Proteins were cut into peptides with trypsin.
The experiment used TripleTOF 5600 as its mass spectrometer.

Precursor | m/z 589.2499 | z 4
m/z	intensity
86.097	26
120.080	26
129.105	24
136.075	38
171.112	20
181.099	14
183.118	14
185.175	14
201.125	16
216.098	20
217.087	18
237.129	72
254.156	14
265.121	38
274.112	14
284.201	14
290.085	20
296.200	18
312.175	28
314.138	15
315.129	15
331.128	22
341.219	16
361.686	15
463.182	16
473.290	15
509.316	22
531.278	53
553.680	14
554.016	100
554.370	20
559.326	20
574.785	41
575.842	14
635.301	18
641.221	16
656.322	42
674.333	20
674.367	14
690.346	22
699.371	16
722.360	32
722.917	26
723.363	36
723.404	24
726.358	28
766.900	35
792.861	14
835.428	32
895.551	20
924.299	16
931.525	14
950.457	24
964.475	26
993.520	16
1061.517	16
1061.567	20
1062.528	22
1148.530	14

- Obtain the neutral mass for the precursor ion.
  It comes to 2352.970 Da, via (m/z − 1.00728) × 4.

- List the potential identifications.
  TYSEC(+57.02)EDGTYSPEISWHHR 99%

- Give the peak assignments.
  y2 (312.18), y5 (722.36), y6 (835.43), y7 (964.48), y8 (1061.52), y8^2+ (531.28), y9^2+ (574.79), y10^2+ (656.32), y13^2+ (792.86), b2 (265.12), b5 (641.22), y12-18^2+ (726.36), b4-18 (463.18), b8-18 (924.30), immonium L/I (86.10), immonium Y (136.08)

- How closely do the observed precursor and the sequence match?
  The theoretical m/z is 589.2499, which gives an error of 0.0 ppm.